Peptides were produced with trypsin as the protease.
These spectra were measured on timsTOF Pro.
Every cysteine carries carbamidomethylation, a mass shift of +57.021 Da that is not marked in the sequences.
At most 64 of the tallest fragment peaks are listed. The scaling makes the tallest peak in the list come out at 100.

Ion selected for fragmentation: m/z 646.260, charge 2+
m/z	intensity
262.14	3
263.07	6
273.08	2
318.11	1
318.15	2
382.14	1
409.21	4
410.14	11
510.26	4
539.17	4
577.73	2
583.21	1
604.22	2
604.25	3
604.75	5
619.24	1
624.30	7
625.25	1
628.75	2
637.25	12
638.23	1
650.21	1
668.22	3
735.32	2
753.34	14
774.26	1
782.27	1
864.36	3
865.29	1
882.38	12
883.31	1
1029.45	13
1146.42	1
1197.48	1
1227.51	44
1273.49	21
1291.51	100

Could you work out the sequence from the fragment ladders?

Precursor m/z 646.260, charge 2+, neutral mass 1290.505 Da.

Take water plus a proton (19.018) as the start and read the y series from the C-terminus:
y2 262.14: +243.12 = a mass that would fit D + K, or R + S
y3 409.21: +147.07 = F
y4 510.26: +101.05 = T
y5 624.30: +114.04 = N
y6 753.34: +129.04 = E
y7 882.38: +129.04 = E
y8 1029.45: +147.07 = F
Last y ion to whole peptide (MH+): 262.06 = a mass that would fit D + M(+15.99), or M + M

The b ladder begins at 1.007 (a proton) and is read from the N-terminus:
b2 263.07: +262.06 = a mass that would fit D + M(+15.99), or M + M
b3 410.14: +147.07 = F
b4 539.17: +129.03 = E
b5 668.22: +129.05 = E
b6 782.27: +114.05 = N
b7 883.31: +101.04 = T
Remainder from the last b ion to MH+ minus water: 390.19 = residues left unassigned

So far the sequence reads <gap 262.06>FEENTF<gap 243.12>, with masses in place of the unread parts.

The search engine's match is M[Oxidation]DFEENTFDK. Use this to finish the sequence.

262.06 Da is M[Oxidation]D, whose residues add up to 262.062.
243.12 Da is DK, whose residues add up to 243.122.
The whole peptide comes to 1290.507 Da, against 1290.505 measured.

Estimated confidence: 99%
Assigned peaks: [(1291.51, "prec"), (753.34, "y6"), (1029.45, "y8"), (882.38, "y7"), (637.25, "prec-18(2+)"), (410.14, "b3"), (624.30, "y5"), (263.07, "b2"), (510.26, "y4"), (409.21, "y3"), (539.17, "b4"), (864.36, "y7-18"), (668.22, "b5"), (262.14, "y2"), (735.32, "y6-18"), (604.22, "b5-64"), (782.27, "b6"), (865.29, "b7-18"), (650.21, "b5-18"), (382.14, "a3"), (883.31, "b7")]